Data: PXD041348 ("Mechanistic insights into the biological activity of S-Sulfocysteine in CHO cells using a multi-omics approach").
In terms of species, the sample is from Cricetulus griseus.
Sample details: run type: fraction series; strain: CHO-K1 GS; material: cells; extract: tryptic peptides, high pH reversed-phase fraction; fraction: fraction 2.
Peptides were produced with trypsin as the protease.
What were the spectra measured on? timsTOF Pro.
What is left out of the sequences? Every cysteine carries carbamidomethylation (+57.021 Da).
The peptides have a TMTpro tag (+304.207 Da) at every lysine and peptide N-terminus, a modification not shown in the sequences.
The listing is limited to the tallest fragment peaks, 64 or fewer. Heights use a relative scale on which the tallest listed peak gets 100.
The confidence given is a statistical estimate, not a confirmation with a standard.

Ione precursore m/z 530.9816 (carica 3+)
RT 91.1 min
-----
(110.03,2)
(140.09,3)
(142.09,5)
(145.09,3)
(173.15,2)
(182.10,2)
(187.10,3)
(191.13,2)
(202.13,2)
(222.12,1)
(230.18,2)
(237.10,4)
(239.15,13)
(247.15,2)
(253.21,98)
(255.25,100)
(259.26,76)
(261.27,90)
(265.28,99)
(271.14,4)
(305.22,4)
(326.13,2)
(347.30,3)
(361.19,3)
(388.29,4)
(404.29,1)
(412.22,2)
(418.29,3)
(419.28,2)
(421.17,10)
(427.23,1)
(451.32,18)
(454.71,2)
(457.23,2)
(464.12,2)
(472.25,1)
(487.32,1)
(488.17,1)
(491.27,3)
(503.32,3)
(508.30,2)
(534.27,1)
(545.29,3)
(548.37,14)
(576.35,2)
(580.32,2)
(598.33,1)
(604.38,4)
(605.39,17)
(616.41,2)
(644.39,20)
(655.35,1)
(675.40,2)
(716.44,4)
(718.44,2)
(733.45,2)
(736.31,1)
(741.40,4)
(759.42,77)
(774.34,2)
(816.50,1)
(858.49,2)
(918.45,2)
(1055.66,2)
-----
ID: PELDVQGPK, probability 0.99
Modifications: only the fixed ones | Molecular formula: C59[13C]14H121N13[15N]4O21 | Explained intensity: 22%
Assignments: b4 = 759.42; b3 = 644.39; y1 = 451.32; y3 = 605.39; y2 = 548.37; b4-H2O = 741.40; whole tag = 305.22; a2 = 503.32; b5 = 858.49; int. ELDV = 457.23; y4 = 733.45